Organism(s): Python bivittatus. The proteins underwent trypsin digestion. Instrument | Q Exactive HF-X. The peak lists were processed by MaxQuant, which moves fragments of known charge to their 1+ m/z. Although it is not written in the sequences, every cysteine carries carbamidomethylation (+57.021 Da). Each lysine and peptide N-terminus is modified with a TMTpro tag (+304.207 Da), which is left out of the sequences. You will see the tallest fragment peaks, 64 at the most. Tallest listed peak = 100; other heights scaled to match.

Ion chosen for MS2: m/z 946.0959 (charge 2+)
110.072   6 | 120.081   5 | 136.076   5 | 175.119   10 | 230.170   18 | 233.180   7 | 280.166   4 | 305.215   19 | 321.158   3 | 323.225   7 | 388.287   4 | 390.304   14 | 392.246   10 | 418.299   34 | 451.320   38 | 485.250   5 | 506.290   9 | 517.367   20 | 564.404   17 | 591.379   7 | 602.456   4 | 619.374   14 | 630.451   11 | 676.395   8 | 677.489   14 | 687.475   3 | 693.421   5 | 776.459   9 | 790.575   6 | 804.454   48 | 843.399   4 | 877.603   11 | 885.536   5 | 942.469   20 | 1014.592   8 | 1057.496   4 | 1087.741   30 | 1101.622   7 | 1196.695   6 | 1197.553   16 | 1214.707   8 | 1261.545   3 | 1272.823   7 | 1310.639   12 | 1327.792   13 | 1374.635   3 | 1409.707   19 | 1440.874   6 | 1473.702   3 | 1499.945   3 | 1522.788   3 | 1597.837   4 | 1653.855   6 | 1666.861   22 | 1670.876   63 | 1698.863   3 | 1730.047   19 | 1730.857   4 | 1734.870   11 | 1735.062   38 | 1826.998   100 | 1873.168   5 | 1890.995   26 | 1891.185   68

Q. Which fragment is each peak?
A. 451.320 -> y1, 564.404 -> y2, 677.489 -> y3, 790.575 -> y4, 877.603 -> y5, 1087.741 -> y7, 1272.823 -> y9, 1499.945 -> y12, 392.246 -> b1, 506.290 -> b3, 619.374 -> b4, 676.395 -> b5, 804.454 -> b6, 1014.592 -> b8, 1101.622 -> b9, 1214.707 -> b10, 1327.792 -> b11, 1440.874 -> b12, 1196.695 -> b10-18, 591.379 -> a4, 776.459 -> a6, 1891.185 -> p, 305.215 -> tag ion

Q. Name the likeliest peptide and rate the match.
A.
  SGGIGQPLSLLLK (prob. 99%)

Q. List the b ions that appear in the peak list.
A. b1, b3, b4, b5, b6, b8, b9, b10, b11 and b12.

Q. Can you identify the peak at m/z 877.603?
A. The peak at m/z 877.603 is y5: the last 5 residues (SLLLK), charge 1+.

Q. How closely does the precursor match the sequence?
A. m/z calculated: 946.0972. Resulting error: -1.4 ppm.